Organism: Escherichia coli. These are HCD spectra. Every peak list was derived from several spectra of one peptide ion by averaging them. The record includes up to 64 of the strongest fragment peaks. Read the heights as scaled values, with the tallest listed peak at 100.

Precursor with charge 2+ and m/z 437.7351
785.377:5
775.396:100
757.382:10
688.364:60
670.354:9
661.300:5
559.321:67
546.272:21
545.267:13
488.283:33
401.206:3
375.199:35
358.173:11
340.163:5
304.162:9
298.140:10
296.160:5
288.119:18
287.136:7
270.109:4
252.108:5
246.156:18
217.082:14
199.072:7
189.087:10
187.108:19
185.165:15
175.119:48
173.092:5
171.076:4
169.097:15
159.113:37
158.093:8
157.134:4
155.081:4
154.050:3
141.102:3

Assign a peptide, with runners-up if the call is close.
1. VSEALAER (prob. 99%)

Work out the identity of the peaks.
mz,ion
175.119,y1
304.162,y2
375.199,y3
488.283,y4
559.321,y5
688.364,y6
775.396,y7
187.108,b2
158.093,y1-NH3
287.136,y2-NH3
358.173,y3-NH3
670.354,y6-H2O
757.382,y7-H2O
169.097,b2-H2O
298.140,b3-H2O
159.113,a2
189.087,int SE-CO
199.072,int SE-H2O
217.082,int SE
270.109,int SEA-H2O
288.119,int SEA
401.206,int SEAL

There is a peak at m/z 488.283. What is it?
m/z 488.283, ion y4, the last 4 residues (LAER), charge 1+.